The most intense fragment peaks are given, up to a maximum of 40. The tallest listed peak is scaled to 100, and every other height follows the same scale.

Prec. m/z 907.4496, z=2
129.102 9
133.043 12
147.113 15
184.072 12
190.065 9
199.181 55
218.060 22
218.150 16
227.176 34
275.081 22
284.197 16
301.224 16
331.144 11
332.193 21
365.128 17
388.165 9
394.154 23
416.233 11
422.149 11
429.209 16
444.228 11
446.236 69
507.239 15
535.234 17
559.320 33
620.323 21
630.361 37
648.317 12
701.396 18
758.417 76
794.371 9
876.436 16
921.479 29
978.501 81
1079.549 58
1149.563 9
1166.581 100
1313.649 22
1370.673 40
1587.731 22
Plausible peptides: {"LLGC[Carbamidomethyl]GFSTGYGAAINNAK": "secure, 99%"}
Mods: carbamidomethylation on C4
Chemical formula: C79H124N22O25S
Calculated mass: 1812.8829 Da
Share of listed intensity explained: 90%
Protein: All-trans-retinol dehydrogenase [NAD(+)] ADH4 (ADH4, P08319)
Residues: 177-194
Protein's organism: Homo sapiens
Residues the ladder does not order: none
Fragment annotation: {"y1": 147.11, "y2": 218.15, "y3": 332.19, "y4": 446.24, "y5": 559.32, "y6": 630.36, "y7": 701.40, "y8": 758.42, "y9": 921.48, "y10": 978.50, "y11": 1079.55, "y12": 1166.58, "y13": 1313.65, "y14": 1370.67, "y16": 1587.73, "y16^2+": 794.37, "b2": 227.18, "b3": 284.20, "b4": 444.23, "b6": 648.32, "y1-18": 129.10, "y4-17": 429.21, "y12-17": 1149.56, "a2": 199.18, "a4": 416.23, "a6": 620.32, "internal GC[Carbamidomethyl]-28": 190.07, "internal GC[Carbamidomethyl]": 218.06, "internal GC[Carbamidomethyl]G": 275.08, "internal LGC[Carbamidomethyl]": 331.14, "internal C[Carbamidomethyl]GF": 365.13, "internal LGC[Carbamidomethyl]G": 388.17, "internal GC[Carbamidomethyl]GF": 422.15, "C(cam) immonium": 133.04}

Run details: The sample analysed here came from Homo sapiens. Experimental condition: method: Q Exactive, LC-MS/MS. Fragmentation | HCD.